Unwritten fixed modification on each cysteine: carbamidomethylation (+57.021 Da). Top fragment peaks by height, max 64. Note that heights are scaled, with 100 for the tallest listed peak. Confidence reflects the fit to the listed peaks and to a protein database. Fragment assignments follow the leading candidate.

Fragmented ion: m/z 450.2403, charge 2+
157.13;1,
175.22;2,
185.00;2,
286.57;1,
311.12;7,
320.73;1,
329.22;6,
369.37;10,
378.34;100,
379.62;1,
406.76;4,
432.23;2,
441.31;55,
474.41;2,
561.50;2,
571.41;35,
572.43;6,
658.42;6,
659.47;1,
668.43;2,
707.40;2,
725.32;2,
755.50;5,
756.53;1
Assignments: [(175.22, "y1 +R"), (571.41, "y4 +PWL"), (658.42, "y5 +S"), (755.50, "y6 +P"), (378.34, "y6^2+"), (406.76, "y7^2+ +G"), (329.22, "b4"), (725.32, "b7 +PWL"), (157.13, "y1-H2O"), (369.37, "y6-H2O^2+"), (311.12, "b4-H2O"), (707.40, "b7-H2O"), (441.31, "prec-H2O^2+"), (572.43, "y4 isotope"), (659.47, "y5 isotope"), (756.53, "y6 isotope")]
Plausible peptides: {"SGPSPWLR": "99%"}
Modifications: none | Chemical formula: C41H62N12O11 | Calculated monoisotopic mass: 898.4661 Da | Mass error: -0.1 ppm | Cleavages seen: 5 of 7 | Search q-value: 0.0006 | Source protein: phosphoribosylformylglycinamidine synthase (Os05g0104650, B9FM04) | Neutral mass: 898.466 Da

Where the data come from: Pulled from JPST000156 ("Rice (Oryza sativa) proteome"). The sample material stems from Oryza sativa. Peptides were generated by digestion with trypsin. Data acquired on LTQ Orbitrap. Fragments were measured at unit resolution, so match them within 0.5 m/z.